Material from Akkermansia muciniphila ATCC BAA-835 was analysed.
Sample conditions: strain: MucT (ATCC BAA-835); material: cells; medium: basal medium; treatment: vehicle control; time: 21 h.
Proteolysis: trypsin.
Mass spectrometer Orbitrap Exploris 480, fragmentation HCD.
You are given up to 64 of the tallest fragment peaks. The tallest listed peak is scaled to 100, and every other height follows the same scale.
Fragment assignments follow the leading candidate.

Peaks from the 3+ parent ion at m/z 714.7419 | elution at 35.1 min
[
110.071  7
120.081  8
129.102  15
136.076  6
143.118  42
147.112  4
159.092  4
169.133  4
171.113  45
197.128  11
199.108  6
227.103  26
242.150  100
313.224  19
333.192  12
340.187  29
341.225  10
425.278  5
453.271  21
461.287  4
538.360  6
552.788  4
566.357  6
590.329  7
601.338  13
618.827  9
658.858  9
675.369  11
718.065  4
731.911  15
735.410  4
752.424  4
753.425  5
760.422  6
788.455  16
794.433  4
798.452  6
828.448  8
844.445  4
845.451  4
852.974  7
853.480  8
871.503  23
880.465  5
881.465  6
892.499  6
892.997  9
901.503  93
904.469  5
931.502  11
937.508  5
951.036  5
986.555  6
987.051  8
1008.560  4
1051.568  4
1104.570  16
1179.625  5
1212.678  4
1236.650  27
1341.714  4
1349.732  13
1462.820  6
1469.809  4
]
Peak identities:
110.071,imm(H)
129.102,y1-H2O
143.118,a2
147.112,y1
159.092,imm(W)
169.133,internal VP-CO
171.113,b2
197.128,internal VP
199.108,internal PE-CO
227.103,internal PE
242.150,b3
333.192,y2
340.187,internal PEI
453.271,internal PEIL
461.287,y3
566.357,internal PEILL
590.329,y4
618.827,y11(2+)
675.369,y12(2+)
731.911,y13(2+)
788.455,y14(2+)
852.974,y15(2+)
853.480,y15(2+) M+1
871.503,y7
892.499,y16-H2O(2+)
892.997,y16-H2O(2+) M+1
901.503,y16(2+)
951.036,y17(2+)
986.555,y18(2+)
987.051,y18(2+) M+1
1008.560,y8
1179.625,y10
1236.650,y11
1349.732,y12
1462.820,y13
Top candidate: GLAVPEILLGGNHPAIEKWK (99%)
PTMs: none
Calculated mass: 2141.1997 Da
Precursor error: +1.9 ppm
Intensity explained: 76%
Protein match: tRNA (guanine-N(1)-)-methyltransferase (trmD, B2UMD8)
Precursor neutral mass: 2141.204 Da
Residues whose order the peaks leave open: G1-L2, G11-N12, P14-I16